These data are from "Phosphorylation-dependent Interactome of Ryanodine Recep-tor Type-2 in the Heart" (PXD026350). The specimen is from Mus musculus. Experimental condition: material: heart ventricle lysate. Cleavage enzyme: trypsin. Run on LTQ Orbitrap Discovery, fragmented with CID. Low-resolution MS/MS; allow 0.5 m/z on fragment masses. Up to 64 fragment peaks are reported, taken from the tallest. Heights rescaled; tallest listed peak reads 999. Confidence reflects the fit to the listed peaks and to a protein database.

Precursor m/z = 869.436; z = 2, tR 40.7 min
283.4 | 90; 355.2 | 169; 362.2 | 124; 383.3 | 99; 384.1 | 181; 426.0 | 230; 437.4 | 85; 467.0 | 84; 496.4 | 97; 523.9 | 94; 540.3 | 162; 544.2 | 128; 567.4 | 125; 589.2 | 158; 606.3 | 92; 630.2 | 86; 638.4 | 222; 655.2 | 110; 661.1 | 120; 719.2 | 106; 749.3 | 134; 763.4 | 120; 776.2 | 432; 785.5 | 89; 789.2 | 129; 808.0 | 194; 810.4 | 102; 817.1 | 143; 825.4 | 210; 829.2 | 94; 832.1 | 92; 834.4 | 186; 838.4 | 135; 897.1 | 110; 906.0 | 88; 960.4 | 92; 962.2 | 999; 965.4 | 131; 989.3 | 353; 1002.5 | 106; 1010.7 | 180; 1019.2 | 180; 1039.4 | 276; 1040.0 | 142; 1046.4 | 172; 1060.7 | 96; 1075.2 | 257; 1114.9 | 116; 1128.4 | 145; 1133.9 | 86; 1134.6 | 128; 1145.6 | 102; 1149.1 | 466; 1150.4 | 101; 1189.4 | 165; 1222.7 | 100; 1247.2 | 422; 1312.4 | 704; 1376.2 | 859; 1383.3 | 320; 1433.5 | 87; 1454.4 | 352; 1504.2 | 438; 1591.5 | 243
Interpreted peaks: 719.2 y7, 776.2 y8, 989.3 y10, 1149.1 y11, 1312.4 y12, 1383.3 y13, 1454.4 y14, 355.2 b3, 426.0 b4, 589.2 b5, 749.3 b6, 962.2 b8, 1019.2 b9, 1247.2 b11, 1376.2 b12, 1433.5 b13, 1504.2 b14, 1591.5 b15
Candidates, best first:
1. [Carbamidomethyl]-LIAAYC[Carbamidomethyl]NVGDIEGASK [medium]